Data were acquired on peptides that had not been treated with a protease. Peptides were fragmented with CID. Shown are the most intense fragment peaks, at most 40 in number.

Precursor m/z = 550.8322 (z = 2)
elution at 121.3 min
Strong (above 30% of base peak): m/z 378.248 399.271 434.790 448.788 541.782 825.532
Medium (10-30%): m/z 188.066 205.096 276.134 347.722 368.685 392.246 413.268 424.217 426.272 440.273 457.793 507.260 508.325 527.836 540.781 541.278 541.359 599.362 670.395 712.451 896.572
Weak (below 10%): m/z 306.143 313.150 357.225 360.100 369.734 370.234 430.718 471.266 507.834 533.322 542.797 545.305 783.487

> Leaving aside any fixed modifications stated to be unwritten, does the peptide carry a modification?
None.

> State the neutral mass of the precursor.
1099.650 Da, where the mass equals 2 times (m/z − 1.00728).

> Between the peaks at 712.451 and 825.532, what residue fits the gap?
Observed 113.081, residue mass 113.084, matched to leucine or isoleucine (L/I).

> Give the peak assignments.
y1 205.096 | y2 276.134 | b3 357.225 | b4 471.266 | b5 599.362 | b6 712.451 | b7 825.532 | b7²⁺ 413.268 | b8 896.572 | b8²⁺ 448.788 | b6-H2O²⁺ 347.722 | b8-NH3²⁺ 440.273

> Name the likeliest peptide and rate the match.
RLSNKLLAW
Match confidence: near certain
Runners-up: none

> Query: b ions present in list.
b3, b4, b5, b6, b7 and b8.

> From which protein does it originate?
Prostate tumor-overexpressed gene 1 protein (PTOV1, Q86YD1), residues 87 to 95.

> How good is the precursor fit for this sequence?
Since the calculated m/z is 550.8324, the error works out to -0.3 ppm.

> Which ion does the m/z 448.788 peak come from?
You are looking at b8²⁺ at m/z 448.788, which corresponds to the first 8 residues (RLSNKLLA), charge 2+.